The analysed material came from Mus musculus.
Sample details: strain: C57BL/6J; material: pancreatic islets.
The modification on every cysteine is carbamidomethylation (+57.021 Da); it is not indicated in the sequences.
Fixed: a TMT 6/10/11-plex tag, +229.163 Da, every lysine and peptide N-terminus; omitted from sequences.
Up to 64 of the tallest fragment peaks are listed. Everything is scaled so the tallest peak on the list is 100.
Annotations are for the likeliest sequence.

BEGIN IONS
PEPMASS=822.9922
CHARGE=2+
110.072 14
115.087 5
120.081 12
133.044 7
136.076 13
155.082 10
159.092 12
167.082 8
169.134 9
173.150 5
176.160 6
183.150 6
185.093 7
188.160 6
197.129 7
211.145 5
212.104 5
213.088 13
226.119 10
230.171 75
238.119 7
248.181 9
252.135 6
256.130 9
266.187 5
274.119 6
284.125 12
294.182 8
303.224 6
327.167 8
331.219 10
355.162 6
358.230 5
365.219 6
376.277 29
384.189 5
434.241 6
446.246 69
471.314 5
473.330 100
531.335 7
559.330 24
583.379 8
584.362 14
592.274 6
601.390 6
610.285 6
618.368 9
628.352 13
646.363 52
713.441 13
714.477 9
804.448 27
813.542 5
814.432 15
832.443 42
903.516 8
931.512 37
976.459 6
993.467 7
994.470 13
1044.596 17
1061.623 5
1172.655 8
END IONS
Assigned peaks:
159.092,Imm-W
226.119,internal-QP
230.171,intact tag
274.119,internal-SW
303.224,a1+
331.219,b1+
376.277,y1+
446.246,b2+
473.330,y2+
531.335,a3+
559.330,b3+
583.379,y3-H2O+
584.362,y3-NH3+
601.390,y3+
618.368,a4+
628.352,b4-H2O+
646.363,b4+
714.477,y4+
804.448,a5+
813.542,y5+
814.432,b5-H2O+
832.443,b5+
903.516,a6+
931.512,b6+
1044.596,b7+
1172.655,b8+
Matches:
1. TN[+0.9840]LSWVLQPK, secure
Mods: deamidation on N2
Explained intensity: 68%
Bond coverage: 9 of 9
Species: Mus musculus
Order not fixed by the main ion series: none